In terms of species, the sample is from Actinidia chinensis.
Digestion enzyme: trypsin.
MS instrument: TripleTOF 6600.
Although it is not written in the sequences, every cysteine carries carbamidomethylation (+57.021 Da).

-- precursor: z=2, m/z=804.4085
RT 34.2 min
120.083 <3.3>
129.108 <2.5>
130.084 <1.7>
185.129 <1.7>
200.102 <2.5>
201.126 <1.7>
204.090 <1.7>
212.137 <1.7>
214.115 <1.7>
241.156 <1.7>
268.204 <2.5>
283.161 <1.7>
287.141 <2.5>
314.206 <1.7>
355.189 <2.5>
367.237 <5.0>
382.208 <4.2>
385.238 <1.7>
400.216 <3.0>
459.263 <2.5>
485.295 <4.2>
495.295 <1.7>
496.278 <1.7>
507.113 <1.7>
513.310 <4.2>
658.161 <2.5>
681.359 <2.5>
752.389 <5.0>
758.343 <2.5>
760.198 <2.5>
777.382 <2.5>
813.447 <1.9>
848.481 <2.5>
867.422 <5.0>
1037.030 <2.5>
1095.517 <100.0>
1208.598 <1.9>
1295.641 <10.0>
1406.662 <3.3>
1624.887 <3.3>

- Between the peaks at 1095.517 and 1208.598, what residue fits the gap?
  Difference 113.081, in line with leucine or isoleucine (L/I) (residue mass 113.084).

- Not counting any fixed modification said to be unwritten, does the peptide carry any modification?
  No, none.

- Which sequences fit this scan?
  IAQSLPMDAIETYR
Posterior probability: 99%

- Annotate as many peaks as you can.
  681.359 y5
752.389 y6
867.422 y7
1095.517 y9
1208.598 y10
1295.641 y11
185.129 b2
400.216 b4
513.310 b5
1406.662 y12-NH3
382.208 b4-H2O
495.295 b5-H2O
496.278 b5-NH3
200.102 internal AQ

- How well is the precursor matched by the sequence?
  0.0 ppm, based on a calculated m/z of 804.4085.

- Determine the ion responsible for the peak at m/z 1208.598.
  m/z 1208.598, ion y10, the last 10 residues (LPMDAIETYR), charge 1+.

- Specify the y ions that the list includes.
  y5, y6, y7, y9, y10 and y11.